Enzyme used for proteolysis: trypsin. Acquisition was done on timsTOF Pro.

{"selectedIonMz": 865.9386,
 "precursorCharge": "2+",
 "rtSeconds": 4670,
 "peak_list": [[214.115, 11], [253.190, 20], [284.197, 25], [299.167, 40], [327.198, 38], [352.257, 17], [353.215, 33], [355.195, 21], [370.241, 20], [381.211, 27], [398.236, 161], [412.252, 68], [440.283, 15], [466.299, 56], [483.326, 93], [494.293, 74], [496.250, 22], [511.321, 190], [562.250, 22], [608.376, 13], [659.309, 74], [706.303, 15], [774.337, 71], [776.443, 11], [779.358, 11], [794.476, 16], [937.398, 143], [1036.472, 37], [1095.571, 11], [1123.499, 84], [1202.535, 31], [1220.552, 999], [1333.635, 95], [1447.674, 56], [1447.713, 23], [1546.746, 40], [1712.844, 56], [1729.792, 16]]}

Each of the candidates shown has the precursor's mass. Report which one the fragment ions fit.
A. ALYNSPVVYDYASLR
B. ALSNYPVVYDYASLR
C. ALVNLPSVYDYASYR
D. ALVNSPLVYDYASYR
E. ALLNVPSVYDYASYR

Chosen: C (ALVNLPSVYDYASYR). The matched b and y ions number 1 for A, 1 for B, 16 for C, 11 for D and 13 for E.

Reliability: 99%
Peak labels: 496.250 is y4, 659.309 is y5 +Y, 774.337 is y6 +D, 937.398 is y7 +Y, 1036.472 is y8 +V, 1123.499 is y9 +S, 562.250 is y9++, 1220.552 is y10 +P, 1333.635 is y11 +L, 1447.674 is y12 +N, 1546.746 is y13 +V, 284.197 is b3 +ALV, 398.236 is b4 +N, 511.321 is b5 +L, 608.376 is b6 +P, 794.476 is b8 +SV, 1202.535 is y10-H2O, 381.211 is b4-NH3, 494.293 is b5-NH3, 370.241 is a4, 483.326 is a5, 214.115 is internal VN, 327.198 is internal LVN, 440.283 is internal LVNL